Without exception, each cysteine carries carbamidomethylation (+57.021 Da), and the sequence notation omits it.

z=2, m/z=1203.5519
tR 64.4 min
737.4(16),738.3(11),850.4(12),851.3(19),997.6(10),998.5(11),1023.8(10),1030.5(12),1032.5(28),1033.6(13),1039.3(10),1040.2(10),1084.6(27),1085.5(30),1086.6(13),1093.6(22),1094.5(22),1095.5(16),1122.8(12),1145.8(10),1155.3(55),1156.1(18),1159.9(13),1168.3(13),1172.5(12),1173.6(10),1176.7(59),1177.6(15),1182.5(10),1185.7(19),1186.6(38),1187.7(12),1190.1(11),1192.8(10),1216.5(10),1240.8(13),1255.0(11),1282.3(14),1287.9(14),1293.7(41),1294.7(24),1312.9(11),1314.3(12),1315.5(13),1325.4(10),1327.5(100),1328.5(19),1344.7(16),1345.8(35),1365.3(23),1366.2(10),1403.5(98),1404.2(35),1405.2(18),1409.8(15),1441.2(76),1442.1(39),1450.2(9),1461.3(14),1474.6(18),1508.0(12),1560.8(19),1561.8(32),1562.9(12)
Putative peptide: ETVQECVSEFISFITSEASDK, 90%
Modifications: only the fixed ones; Elemental formula: C103H160N24O40S; Calculated monoisotopic mass: 2405.0944 Da; Intensity explained: 8%; Cleavages seen: 6 of 20; Organism: Chlamydomonas reinhardtii; Stretches of unproven order: E1-V7, S8-E9, F10-I11, T15-K21
Interpreted peaks:
- y10, 1084.6
- y14, 1560.8
- y7, 737.4
- y12, 1344.7
- b12, 1409.8
- y8, 850.4
- y9, 997.6

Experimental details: The sample was prepared from Chlamydomonas reinhardtii. The sample: run type: fraction series; material: whole cells; fraction: 50. Digestion enzyme: trypsin. Method used for fragmentation: CID. Low-resolution MS/MS; allow 0.5 m/z on fragment masses.